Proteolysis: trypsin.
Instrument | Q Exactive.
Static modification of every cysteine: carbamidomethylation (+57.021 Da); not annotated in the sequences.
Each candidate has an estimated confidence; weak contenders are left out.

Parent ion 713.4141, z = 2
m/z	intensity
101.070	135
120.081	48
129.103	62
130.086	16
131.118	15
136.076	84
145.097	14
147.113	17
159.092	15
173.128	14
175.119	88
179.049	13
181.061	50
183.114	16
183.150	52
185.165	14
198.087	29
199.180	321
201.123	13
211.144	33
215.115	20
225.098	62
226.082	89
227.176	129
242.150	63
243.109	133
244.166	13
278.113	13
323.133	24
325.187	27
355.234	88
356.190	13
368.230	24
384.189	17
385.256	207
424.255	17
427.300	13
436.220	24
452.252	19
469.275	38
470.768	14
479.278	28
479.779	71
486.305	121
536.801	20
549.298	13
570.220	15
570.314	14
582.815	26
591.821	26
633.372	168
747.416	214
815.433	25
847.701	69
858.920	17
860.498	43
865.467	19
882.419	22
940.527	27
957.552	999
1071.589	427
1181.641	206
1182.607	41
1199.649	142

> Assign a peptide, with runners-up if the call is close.
1) LIQNPLNFTPLR: 0.99

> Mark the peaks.
  101.07 immonium Q
  120.08 immonium F
  175.12 y(1)
  183.15 PL-CO internal
  199.18 a(2)
  211.14 PL internal
  215.12 QN-CO internal
  227.18 b(2)
  242.15 IQ internal
  243.11 QN internal
  325.19 NPL internal
  355.23 b(3)
  356.19 IQN internal
  368.23 y(3)-NH3
  385.26 y(3)
  452.25 b(4)-NH3
  469.28 b(4)
  470.77 y(8)-NH3 2+
  479.28 y(8) 2+
  486.31 y(4)
  549.30 b(5)-NH3
  591.82 y(10)-NH3 2+
  633.37 y(5)
  747.42 y(6)
  860.50 y(7)
  940.53 b(8)
  957.55 y(8)
  1071.59 y(9)
  1181.64 y(10)-H2O
  1199.65 y(10)

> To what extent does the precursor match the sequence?
Using the theoretical m/z of 713.4143, one obtains an error of -0.2 ppm.

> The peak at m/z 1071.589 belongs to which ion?
m/z 1071.589 = y(9); the last 9 residues (NPLNFTPLR), charge 1+.

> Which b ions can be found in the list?
b2, b3, b4 and b8.

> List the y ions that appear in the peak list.
y1, y3, y4, y5, y6, y7, y8, y9 and y10.